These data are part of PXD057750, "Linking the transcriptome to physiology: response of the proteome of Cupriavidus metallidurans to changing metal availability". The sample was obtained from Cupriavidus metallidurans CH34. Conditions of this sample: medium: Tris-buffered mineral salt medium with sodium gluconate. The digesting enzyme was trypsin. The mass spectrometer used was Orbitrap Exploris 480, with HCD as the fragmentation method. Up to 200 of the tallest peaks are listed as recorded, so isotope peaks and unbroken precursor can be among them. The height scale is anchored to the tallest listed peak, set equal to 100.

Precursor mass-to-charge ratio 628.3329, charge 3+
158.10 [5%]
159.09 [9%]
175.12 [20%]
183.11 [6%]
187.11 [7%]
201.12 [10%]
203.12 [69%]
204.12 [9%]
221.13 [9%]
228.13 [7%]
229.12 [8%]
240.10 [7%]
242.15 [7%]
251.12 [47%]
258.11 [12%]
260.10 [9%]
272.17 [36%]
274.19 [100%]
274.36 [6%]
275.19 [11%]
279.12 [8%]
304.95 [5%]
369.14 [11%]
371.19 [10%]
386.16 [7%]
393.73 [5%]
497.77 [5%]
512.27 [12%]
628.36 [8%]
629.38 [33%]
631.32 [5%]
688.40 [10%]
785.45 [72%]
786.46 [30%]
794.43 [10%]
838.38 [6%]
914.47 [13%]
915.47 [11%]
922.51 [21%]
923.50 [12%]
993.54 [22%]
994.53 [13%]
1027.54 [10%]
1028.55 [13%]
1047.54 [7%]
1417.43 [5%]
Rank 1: FMQEQLLAHPSVIDVR
Match confidence: 0.90
Theoretical neutral mass: 1881.9771 Da
Precursor error: -0.1 ppm
Bonds covered: 7 of 15
Taxon: Cupriavidus metallidurans
Order taken from the database: F1-M2, Q3-L7, S11-D14
Annotation: 175.12 = y1, 187.11 = internal SV, 201.12 = internal ID-CO, 229.12 = internal ID, 240.10 = internal QE-H2O, 242.15 = internal QL, 251.12 = a2, 258.11 = internal QE, 274.19 = y2, 275.19 = y2 13C, 279.12 = b2, 371.19 = internal EQL, 688.40 = y6, 785.45 = y7, 794.43 = y14-NH3(2+), 922.51 = y8, 923.50 = y8 13C, 993.54 = y9